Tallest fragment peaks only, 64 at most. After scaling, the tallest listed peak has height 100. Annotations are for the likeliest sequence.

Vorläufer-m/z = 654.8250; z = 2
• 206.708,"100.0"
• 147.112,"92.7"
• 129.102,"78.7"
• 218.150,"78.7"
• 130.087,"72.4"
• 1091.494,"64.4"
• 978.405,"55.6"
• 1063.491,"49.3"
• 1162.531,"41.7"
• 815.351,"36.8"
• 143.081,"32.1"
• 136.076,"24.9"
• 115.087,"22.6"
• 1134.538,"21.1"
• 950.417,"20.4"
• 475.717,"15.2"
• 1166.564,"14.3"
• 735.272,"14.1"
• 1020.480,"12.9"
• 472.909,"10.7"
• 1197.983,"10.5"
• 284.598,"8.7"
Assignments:
147.112 → y1 +K
218.150 → y2 +A
1166.564 → y9
143.081 → b2 +AA
815.351 → b7
978.405 → b8 +Y
1091.494 → b9 +L
1162.531 → b10 +A
129.102 → y1-H2O
130.087 → y1-NH3
1020.480 → y8-NH3
115.087 → a2
950.417 → a8
1134.538 → a10
136.076 → imm. Y
Top candidate: AAEEEREYLAK [confident, 98%]
Modifications: none
Precursor error: -0.2 ppm
Share of listed intensity explained: 76%
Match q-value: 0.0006
Species: Pyrococcus furiosus
Precursor neutral mass: 1307.635 Da
Residues whose order the peaks leave open: E3-E7

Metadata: The sample under study is from Pyrococcus furiosus. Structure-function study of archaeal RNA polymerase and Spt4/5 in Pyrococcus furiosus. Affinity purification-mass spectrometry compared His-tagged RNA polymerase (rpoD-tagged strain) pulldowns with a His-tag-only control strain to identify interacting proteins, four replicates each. Proteolysis: trypsin. Measured on Q Exactive HF.